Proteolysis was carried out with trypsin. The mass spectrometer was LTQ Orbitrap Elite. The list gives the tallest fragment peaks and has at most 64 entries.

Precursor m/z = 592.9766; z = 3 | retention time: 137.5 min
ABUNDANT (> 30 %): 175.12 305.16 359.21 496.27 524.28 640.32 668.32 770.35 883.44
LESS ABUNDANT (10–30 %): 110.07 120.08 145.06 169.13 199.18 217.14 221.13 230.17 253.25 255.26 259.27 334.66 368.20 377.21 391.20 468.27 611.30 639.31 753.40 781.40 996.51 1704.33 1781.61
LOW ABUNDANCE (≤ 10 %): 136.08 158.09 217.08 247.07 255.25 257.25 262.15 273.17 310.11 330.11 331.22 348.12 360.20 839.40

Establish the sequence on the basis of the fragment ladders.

The precursor appears at m/z 592.9766 with charge 3+; its neutral mass is 1775.908 Da.

In the y series, reading runs from the C-terminus and begins at water plus a proton (19.018):
y1 175.12: +156.10 = R
y 524.28: +349.16 = a mass that would fit W + Y
y 639.31: +115.03 = D
y 770.35: +131.04 = M
y 883.44: +113.09 = L/I
y 996.51: +113.07 = L/I
From the last y ion up to MH+: 780.41 = an unread stretch

Reading the b ions from the N-terminus, with a proton (1.007) as the start:
b1 359.21: +358.20 = E with the terminal +229.16
b2 496.27: +137.06 = H
b3 611.30: +115.03 = possibly D
b4 668.32: +57.02 = G
b5 781.40: +113.08 = L/I

What the steps support is [+229.1629]-EH[115.03]GLLLMD[349.16]R; they leave the rest open. I and L are not distinguished.

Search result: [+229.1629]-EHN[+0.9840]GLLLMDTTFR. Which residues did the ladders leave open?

- N[+0.9840]: calculated 115.027, observed 115.03
- TTF: calculated 349.164, observed 349.16
Whole peptide: calculated 1775.908 Da, measured 1775.908.

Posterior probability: 0.99
Peaks accounted for:
110.07 → imm. H
120.08 → imm. F
158.09 → y1-NH3
175.12 → y1
217.08 → internal-DT
230.17 → cleaved tag
247.07 → internal-MD
305.16 → y2-NH3
310.11 → internal-HN[+0.9840]G
330.11 → internal-MDT-H2O
331.22 → a1
334.66 → b4++
348.12 → internal-MDT
359.21 → b1
391.20 → b5++
468.27 → a2
496.27 → b2
524.28 → y4
611.30 → b3
639.31 → y5
640.32 → a4
668.32 → b4
753.40 → a5
770.35 → y6
781.40 → b5
883.44 → y7
996.51 → y8